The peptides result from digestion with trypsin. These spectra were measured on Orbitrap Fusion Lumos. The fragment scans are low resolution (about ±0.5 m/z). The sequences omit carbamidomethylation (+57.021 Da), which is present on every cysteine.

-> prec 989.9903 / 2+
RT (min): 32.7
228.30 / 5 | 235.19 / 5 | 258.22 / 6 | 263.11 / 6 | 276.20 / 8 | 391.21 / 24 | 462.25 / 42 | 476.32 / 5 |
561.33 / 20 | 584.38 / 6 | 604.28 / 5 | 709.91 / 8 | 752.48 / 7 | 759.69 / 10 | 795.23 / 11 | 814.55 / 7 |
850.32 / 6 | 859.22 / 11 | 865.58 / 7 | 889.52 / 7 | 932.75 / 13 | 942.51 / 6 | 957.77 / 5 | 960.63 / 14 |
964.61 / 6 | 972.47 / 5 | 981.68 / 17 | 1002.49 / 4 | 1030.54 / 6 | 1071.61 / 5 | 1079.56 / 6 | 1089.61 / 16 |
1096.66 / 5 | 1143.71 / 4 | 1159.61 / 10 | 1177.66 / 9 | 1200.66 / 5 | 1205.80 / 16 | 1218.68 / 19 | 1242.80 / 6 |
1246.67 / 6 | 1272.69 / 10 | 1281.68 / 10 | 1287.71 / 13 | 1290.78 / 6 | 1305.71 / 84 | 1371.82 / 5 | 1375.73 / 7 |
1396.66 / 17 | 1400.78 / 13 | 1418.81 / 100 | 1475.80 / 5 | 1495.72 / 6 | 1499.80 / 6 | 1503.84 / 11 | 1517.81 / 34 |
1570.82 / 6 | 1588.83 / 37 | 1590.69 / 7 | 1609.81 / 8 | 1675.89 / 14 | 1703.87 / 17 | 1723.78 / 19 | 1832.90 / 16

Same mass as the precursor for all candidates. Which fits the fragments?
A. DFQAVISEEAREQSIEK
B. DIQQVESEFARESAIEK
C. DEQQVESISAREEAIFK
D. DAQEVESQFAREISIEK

(A)

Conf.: 99%
Peak identities: y2 (276.20), y4 (476.32), y5 (604.28), y7 (889.52), y8 (960.63), y9 (1089.61), y10 (1218.68), y11 (1305.71), y12 (1418.81), y12²⁺ (709.91), y13 (1517.81), y13²⁺ (759.69), y14 (1588.83), y14²⁺ (795.23), y15²⁺ (859.22), y16²⁺ (932.75), b2 (263.11), b3 (391.21), b4 (462.25), b5 (561.33), b11 (1246.67), b12 (1375.73), b13 (1503.84), b13²⁺ (752.48), b14 (1590.69), b15 (1703.87), b16 (1832.90), y2-H2O (258.22), y8-H2O (942.51), y9-H2O (1071.61), y10-H2O (1200.66), y11-H2O (1287.71), y12-H2O (1400.78), y13-H2O (1499.80), y14-H2O (1570.82), b9-NH3 (1002.49), a2 (235.19), a13 (1475.80), a15 (1675.89)